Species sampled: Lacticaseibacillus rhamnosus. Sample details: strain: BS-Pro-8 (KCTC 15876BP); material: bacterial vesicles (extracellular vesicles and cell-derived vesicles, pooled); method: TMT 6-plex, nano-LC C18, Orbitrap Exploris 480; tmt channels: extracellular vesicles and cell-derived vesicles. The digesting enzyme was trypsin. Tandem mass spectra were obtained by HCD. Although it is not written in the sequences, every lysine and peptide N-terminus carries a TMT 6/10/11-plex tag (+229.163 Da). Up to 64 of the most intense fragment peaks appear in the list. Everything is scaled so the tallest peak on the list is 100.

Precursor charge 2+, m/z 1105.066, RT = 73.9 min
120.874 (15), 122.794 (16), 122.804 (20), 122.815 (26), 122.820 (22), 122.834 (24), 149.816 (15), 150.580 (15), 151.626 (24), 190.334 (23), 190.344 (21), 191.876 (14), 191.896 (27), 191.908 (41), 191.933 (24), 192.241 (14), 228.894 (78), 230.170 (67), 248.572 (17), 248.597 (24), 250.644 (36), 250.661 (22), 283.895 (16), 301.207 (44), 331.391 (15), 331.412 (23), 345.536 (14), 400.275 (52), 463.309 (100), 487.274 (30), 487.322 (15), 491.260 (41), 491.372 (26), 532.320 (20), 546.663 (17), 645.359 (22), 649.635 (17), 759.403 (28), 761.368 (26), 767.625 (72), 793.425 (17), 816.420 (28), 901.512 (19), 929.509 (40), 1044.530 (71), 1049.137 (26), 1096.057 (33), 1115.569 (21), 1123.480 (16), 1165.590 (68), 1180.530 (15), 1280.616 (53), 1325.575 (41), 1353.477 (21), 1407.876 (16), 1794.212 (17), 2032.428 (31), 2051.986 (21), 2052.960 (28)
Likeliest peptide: AVMNNGIN(+0.98)ATAENTDSK
Match probability: 0.99
Calculated monoisotopic mass: 2208.1098 Da
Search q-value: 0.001
Measured neutral mass: 2208.117 Da
Order taken from the database: M3-N4, T10-E12, N13-D15, S16-K17
Fragment ions: 463.309 is y2 +SK, 793.425 is y5 +NTD, 1165.590 is y9, 1280.616 is y10 +N(+0.98), 301.207 is b1 +A, 400.275 is b2 +V, 645.359 is b4 +MN, 759.403 is b5 +N, 816.420 is b6 +G, 929.509 is b7 +I, 1044.530 is b8 +N(+0.98), 1115.569 is b9 +A, 901.512 is a7, 1096.057 is parent-H2O++, 230.170 is intact tag